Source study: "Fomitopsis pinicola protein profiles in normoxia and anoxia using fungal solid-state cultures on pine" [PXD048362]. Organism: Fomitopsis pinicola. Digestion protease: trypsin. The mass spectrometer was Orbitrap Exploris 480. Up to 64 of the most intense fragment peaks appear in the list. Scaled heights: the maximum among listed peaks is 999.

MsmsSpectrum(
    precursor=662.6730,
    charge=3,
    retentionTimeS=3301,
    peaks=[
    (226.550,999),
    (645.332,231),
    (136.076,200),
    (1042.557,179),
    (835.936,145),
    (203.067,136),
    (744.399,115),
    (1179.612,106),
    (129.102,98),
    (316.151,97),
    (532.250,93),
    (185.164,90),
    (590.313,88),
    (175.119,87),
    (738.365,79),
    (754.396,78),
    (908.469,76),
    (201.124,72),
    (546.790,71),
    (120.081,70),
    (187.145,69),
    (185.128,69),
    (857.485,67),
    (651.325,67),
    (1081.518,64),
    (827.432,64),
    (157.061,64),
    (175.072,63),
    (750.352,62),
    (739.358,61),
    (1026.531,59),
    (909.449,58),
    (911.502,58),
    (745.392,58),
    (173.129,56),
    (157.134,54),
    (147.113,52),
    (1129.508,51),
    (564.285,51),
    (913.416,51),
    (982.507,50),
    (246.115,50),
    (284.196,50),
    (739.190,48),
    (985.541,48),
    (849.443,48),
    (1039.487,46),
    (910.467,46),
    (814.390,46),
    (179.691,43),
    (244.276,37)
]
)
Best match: SDIYSLQHGQLVINENR - 99%
Modified residues: none
Elemental formula: C85H136N26O29
Theoretical neutral mass: 1984.9967 Da
Precursor mass error: +0.3 ppm
Cleavages seen: 12 of 16
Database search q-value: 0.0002
Neutral mass: 1984.997 Da
Stretches of unproven order: S1-D2, S5-Q7, N14-E15
Explained peaks:
136.076 Y immonium
173.129 internal SL-CO
175.072 a(2)
175.119 y(1)
201.124 internal SL
203.067 b(2)
316.151 b(3)
532.250 y(4)
590.313 y(10)^2
645.332 y(5)
744.399 y(6)
745.392 y(13)-H2O^2
754.396 y(13)^2
827.432 y(14)-NH3^2
835.936 y(14)^2
849.443 b(15)^2
857.485 y(7)
985.541 y(8)
1042.557 y(9)
1129.508 b(10)
1179.612 y(10)